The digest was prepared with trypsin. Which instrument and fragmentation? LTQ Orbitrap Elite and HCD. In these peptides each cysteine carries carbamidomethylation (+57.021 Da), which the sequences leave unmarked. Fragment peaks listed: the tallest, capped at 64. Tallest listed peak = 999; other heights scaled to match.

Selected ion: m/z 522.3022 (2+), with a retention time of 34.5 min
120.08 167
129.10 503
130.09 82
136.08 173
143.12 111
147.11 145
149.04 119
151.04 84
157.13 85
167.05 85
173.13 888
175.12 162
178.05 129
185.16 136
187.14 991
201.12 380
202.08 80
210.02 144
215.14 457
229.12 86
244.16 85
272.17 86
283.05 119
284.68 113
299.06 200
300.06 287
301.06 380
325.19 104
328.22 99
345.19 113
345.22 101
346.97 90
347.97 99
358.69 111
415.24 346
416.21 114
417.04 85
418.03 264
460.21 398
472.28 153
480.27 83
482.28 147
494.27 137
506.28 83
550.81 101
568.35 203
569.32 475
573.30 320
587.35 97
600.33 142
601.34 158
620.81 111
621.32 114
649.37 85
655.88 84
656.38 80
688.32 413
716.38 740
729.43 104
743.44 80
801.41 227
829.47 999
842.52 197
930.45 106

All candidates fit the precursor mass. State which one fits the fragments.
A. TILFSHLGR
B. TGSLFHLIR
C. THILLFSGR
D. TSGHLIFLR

A, peptide TILFSHLGR.

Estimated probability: 99%
What each peak is:
175.12	y1
345.22	y3
482.28	y4
569.32	y5
716.38	y6
358.69	y6(2+)
829.47	y7
415.24	y7(2+)
215.14	b2
328.22	b3
187.14	a2
120.08	F immonium